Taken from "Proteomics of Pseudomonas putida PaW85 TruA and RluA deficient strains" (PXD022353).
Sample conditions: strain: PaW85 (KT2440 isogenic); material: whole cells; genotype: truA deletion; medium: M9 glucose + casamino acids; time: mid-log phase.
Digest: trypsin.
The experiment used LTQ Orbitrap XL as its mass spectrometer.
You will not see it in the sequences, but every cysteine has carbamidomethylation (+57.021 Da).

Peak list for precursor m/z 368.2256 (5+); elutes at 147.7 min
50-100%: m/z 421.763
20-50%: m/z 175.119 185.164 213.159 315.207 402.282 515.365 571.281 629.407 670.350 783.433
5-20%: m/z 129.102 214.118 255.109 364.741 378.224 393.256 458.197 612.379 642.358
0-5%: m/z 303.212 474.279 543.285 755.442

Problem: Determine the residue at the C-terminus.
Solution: It is arginine (R).

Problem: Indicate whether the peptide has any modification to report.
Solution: Negative.

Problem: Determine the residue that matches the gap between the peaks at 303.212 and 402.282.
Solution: Gap 99.070: valine (V), residue mass 99.068.

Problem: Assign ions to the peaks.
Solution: 175.119 [y1] | 303.212 [y2] | 402.282 [y3] | 515.365 [y4] | 629.407 [y5] | 315.207 [y5^2] | 364.741 [y6^2] | 393.256 [y7^2] | 421.763 [y8^2] | 213.159 [b2] | 670.350 [b6] | 783.433 [b7] | 612.379 [y5-NH3] | 185.164 [a2] | 642.358 [a6] | 755.442 [a7] | 214.118 [internal-VN] | 458.197 [internal-ADDR]

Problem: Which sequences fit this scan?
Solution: VLADDRLVIGGVNLVKR
Estimated probability: 98%

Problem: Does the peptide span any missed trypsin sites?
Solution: Yes: after R6 and K16 (2 in all).

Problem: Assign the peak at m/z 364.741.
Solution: The ion y6^2 gives the peak at m/z 364.741; it corresponds to the last 6 residues (VNLVKR), charge 2+.

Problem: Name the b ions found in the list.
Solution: b2, b6 and b7.

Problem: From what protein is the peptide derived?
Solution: Large ribosomal subunit protein uL24 (rplX, Q88QM4), residues 27 to 43.